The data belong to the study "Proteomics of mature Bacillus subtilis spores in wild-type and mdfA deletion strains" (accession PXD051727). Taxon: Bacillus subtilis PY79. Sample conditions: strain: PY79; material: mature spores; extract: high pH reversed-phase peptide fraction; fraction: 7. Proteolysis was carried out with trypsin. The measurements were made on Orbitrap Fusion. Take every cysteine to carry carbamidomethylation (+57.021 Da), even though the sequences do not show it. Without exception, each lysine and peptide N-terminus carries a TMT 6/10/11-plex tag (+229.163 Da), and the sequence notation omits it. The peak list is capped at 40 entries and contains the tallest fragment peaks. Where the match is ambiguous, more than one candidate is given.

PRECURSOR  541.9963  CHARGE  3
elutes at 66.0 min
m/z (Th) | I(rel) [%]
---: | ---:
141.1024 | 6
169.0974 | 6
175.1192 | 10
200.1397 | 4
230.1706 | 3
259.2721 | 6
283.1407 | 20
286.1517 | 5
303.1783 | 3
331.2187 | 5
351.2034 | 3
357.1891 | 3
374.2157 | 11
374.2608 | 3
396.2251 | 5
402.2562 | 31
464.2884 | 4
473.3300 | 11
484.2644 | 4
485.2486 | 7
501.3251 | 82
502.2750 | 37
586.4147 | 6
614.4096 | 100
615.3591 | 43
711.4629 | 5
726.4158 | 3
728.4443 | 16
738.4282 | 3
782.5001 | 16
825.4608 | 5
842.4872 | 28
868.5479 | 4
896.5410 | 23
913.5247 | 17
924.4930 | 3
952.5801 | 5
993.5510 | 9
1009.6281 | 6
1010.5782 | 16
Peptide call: TAVLPANLIQAQR
Match confidence: confident, 99%
Modifications: only the fixed ones; Precursor mass error: -0.0 ppm; Taxon: Bacillus subtilis; Observed mass: 1622.967 Da
Labelled peaks:
ion	m/z
int(PA-CO)	141.1024
int(PA)	169.0974
y1	175.1192
tag ion	230.1706
int(PAN)	283.1407
y2-NH3	286.1517
y2	303.1783
b1	331.2187
y3-NH3	357.1891
y3	374.2157
a2	374.2608
int(LPAN)	396.2251
b2	402.2562
a3	473.3300
y4-H2O	484.2644
y4-NH3	485.2486
b3	501.3251
y4	502.2750
a4	586.4147
b4	614.4096
y5	615.3591
b5	711.4629
y6	728.4443
b6	782.5001
y7-NH3	825.4608
y7	842.4872
a7	868.5479
b7	896.5410
y8	913.5247
y9-NH3	993.5510
b8	1009.6281
y9	1010.5782